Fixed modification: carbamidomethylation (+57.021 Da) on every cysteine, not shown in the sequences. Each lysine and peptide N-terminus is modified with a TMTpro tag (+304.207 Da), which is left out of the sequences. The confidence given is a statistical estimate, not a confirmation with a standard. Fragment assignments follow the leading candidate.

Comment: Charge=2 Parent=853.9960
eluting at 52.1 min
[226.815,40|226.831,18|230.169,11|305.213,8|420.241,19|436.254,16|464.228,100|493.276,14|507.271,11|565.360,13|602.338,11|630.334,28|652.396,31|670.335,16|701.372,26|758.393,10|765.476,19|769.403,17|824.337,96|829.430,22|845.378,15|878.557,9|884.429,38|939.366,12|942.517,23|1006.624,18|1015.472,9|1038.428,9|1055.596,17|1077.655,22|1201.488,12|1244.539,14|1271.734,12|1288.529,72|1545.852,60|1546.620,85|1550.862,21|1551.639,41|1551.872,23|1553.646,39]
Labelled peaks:
tag ion: 305.21
b1: 436.25
b2: 493.28
y3: 565.36
a3: 602.34
b3: 630.33
y4: 652.40
b4: 701.37
b5: 758.39
y5: 765.48
b6: 829.43
y6: 878.56
b7: 942.52
y8: 1006.62
b8: 1055.60
y9: 1077.66
y11: 1271.73
Top hit: MGHAGAIISGGK
Certainty: 0.99
Matched intensity: 28%
Bonds covered: 9 of 11
Protein: Succinate--CoA ligase [ADP-forming] subunit alpha (sucD, Q6MGW0)
Location: 245-256
Taxon: Bdellovibrio bacteriovorus
Measured neutral mass: 1705.977 Da
Probable co-eluting peptide: DSYVDMNDSMAR (2+, m/z 854.38): y4 464.23, b2 507.27, b3 670.34, b4 769.40, y7 824.34, b5 884.43, y8 939.37, b6 1015.47, y9 1038.43, y10 1201.49, b8 1244.54, y11 1288.53

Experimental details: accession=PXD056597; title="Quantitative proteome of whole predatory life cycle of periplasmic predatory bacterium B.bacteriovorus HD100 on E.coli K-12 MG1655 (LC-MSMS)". The sample comes from Bdellovibrio bacteriovorus HD100. Digestion: trypsin. Spectra from Orbitrap Fusion Lumos.